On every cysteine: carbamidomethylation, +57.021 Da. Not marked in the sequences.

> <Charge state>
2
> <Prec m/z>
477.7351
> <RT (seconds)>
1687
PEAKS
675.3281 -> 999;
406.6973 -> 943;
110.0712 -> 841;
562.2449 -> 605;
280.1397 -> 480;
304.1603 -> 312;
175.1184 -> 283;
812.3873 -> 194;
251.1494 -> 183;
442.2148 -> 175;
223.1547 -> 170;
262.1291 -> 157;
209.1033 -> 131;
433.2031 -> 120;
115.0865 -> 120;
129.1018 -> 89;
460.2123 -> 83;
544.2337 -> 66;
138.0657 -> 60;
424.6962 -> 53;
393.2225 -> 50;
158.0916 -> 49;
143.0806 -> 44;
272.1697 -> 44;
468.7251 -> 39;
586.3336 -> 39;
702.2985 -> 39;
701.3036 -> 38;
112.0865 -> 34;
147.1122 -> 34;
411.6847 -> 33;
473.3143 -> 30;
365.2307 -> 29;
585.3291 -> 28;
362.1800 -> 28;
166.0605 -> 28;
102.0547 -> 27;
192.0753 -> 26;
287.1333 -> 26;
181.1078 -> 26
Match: AAHLEEER
Certainty: very high, 99%
Cleavages seen: 7 of 7
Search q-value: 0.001
Measured neutral mass: 953.456 Da
Termini: one end was not made by the enzyme
Peak assignments: 102.0547 [Imm-E], 110.0712 [Imm-H], 112.0865 [Imm-R-NH3], 115.0865 [a2], 143.0806 [b2], 158.0916 [y1-NH3], 175.1184 [y1], 181.1078 [int AH-CO], 209.1033 [int AH], 223.1547 [int HL-CO], 251.1494 [int HL], 262.1291 [b3-H2O], 280.1397 [b3], 287.1333 [y2-NH3], 304.1603 [y2], 365.2307 [a4], 393.2225 [b4], 406.6973 [y6++], 433.2031 [y3], 442.2148 [y7++], 468.7251 [precursor-H2O++], 544.2337 [y4-H2O], 562.2449 [y4], 675.3281 [y5], 812.3873 [y6]

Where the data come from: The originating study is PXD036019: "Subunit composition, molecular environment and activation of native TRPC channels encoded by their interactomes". Species in the dataset: Mus musculus and Rattus norvegicus. The sample: material: brain plasma membrane-enriched fraction; genotype: TRPC1 knockout; treatment: affinity purification with anti-TRPC1 antibodies (1A+1B); extract: solubilised in ComplexioLyte CL-91. The proteins had been digested by trypsin.